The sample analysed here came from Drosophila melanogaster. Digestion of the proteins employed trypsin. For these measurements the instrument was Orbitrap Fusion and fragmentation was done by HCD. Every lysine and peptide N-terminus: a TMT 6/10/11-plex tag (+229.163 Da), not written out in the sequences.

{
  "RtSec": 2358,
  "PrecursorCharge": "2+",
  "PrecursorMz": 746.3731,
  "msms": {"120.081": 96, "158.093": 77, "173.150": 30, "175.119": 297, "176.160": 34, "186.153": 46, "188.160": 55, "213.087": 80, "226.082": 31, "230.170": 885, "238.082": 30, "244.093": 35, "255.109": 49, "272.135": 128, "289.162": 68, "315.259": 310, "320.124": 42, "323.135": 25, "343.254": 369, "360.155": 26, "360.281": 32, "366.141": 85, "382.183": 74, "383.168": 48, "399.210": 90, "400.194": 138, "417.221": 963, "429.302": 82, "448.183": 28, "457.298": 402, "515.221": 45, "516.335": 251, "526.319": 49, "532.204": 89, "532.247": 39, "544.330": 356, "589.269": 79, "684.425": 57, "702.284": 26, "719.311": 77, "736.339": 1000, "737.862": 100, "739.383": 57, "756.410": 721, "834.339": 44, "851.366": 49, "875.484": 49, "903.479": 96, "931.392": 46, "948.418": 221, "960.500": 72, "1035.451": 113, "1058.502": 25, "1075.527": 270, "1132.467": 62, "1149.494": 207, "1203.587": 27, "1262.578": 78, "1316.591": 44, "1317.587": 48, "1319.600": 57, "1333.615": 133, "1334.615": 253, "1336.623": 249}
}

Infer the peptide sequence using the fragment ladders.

In neutral form, the 2+ precursor at m/z 746.3731 has a mass of 1490.732 Da.

Here is the y series, read from the C-terminus and starting from water plus a proton (19.018):
y1 175.119: +156.101 = R
y2 289.162: +114.043 = N
y3 417.221: +128.059 = Q
y4 532.247: +115.026 = D
y5 589.269: +57.022 = G
y6 736.339: +147.070 = F
y7 851.366: +115.027 = D
y8 948.418: +97.052 = P
y9 1035.451: +87.033 = S
y10 1149.494: +114.043 = N
The whole peptide (MH+) lies 342.24 above the last y ion, matching L/I with the terminal +229.16

b series from the N-terminal end, starting value H+ (1.007):
b1 343.254: +342.247 = L/I with the terminal +229.16
b2 457.298: +114.044 = N
b3 544.330: +87.032 = S
b5 756.410: +212.080 = possibly D + P
b6 903.479: +147.069 = F
b7 960.500: +57.021 = G
b8 1075.527: +115.027 = D
b9 1203.587: +128.060 = Q
Delta mass, final b ion to full peptide (MH+ minus water): 270.14 = possibly N + R

The peptide in the match is LNSPDFGDQNR, at 1490.732 Da by calculation. The steps do not tell L from I, so the letters chosen there are not shown by the ladders.

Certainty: 99%
Ions assigned: 175.119 = y1, 289.162 = y2, 417.221 = y3, 532.247 = y4, 589.269 = y5, 736.339 = y6, 851.366 = y7, 948.418 = y8, 1035.451 = y9, 1149.494 = y10, 343.254 = b1, 457.298 = b2, 544.330 = b3, 756.410 = b5, 903.479 = b6, 960.500 = b7, 1075.527 = b8, 1203.587 = b9, 158.093 = y1-NH3, 272.135 = y2-NH3, 399.210 = y3-H2O, 400.194 = y3-NH3, 515.221 = y4-NH3, 719.311 = y6-NH3, 360.155 = y6-NH3(2+), 834.339 = y7-NH3, 931.392 = y8-NH3, 1132.467 = y10-NH3, 526.319 = b3-H2O, 739.383 = b5-NH3, 1058.502 = b8-NH3, 315.259 = a1, 429.302 = a2, 516.335 = a3, 875.484 = a6, 737.862 = prec-NH3(2+), 213.087 = internal PD, 244.093 = internal DQ, 320.124 = internal DFG, 448.183 = internal FGDQ, 532.204 = internal PDFGD, 120.081 = Imm-F, 230.170 = whole tag